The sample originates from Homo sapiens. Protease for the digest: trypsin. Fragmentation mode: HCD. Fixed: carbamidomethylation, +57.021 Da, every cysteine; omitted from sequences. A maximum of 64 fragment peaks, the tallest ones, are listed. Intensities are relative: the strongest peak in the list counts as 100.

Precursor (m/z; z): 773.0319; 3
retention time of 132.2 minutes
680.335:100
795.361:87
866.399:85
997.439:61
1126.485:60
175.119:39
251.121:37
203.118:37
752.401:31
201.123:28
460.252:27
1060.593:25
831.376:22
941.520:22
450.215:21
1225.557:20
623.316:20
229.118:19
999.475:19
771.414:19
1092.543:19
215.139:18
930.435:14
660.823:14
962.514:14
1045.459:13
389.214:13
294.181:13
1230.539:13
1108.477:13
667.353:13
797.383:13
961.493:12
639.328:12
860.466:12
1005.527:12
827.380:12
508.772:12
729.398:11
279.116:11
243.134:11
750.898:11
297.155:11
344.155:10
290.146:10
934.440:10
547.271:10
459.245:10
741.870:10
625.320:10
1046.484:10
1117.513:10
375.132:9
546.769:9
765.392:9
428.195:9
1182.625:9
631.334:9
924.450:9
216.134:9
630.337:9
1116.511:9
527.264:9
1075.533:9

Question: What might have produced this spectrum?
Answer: [Carbamyl]-FMKSKPGAAMVEMADGYAVDR
Confidence in the match: very high, 98%

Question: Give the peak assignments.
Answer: 175.119 = y1, 290.146 = y2, 389.214 = y3, 460.252 = y4, 623.316 = y5, 680.335 = y6, 795.361 = y7, 866.399 = y8, 997.439 = y9, 1126.485 = y10, 1225.557 = y11, 934.440 = y18^2, 450.215 = b3, 961.493 = b9, 1092.543 = b10, 546.769 = b10^2, 660.823 = b12^2, 1108.477 = y10-H2O, 201.123 = internal VE-CO, 216.134 = internal KS, 229.118 = internal VE, 297.155 = internal PGAA, 375.132 = internal MADG, 428.195 = internal PGAAM, 527.264 = internal PGAAMV, 547.271 = b10^2 M+1